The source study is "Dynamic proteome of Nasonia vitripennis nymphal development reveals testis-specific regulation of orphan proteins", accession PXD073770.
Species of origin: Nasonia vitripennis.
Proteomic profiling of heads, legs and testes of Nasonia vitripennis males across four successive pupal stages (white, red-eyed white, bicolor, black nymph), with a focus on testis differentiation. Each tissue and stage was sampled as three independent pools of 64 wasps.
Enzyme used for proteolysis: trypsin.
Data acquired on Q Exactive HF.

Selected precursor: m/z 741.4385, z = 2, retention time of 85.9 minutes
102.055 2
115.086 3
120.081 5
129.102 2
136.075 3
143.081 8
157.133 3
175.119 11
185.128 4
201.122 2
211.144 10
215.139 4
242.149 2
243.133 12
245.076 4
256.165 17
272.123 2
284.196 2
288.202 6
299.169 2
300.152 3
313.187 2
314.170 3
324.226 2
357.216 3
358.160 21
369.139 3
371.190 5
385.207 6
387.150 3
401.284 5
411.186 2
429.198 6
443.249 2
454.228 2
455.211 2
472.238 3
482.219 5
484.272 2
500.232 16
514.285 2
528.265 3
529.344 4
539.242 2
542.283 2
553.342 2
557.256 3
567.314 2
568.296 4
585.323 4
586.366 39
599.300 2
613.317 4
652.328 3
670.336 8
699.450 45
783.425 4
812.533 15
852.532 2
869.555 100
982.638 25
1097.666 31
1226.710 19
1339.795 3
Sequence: AALEDIGIIGQLIR
Estimated confidence: almost certain
Modifications: none
Formula: C66H116N18O20
Matched intensity: 86%
Bond coverage: 12 of 13
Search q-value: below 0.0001
Protein: Laminin subunit gamma-1 (A0A7M7G9M7)
Protein positions: 1396-1409
Organism: Nasonia vitripennis
Ions assigned:
102.06,Imm-E
115.09,a2
143.08,b2
157.13,int(AL-CO)
175.12,y1
185.13,int(AL)
215.14,int(LE-CO)
242.15,int(QL)
243.13,int(LE)
245.08,int(ED)
256.17,b3
284.20,int(IGI)
288.20,y2
299.17,int(IGQ)
314.17,int(ALE)
358.16,int(LED)
385.21,b4
401.28,y3
429.20,int(ALED)
472.24,a5
482.22,b5-H2O
500.23,b5
529.34,y4
585.32,a6
586.37,y5
613.32,b6
652.33,b7-H2O
670.34,b7
699.45,y6
783.43,b8
812.53,y7
852.53,y8-NH3
869.56,y8
982.64,y9
1097.67,y10
1226.71,y11
1339.80,y12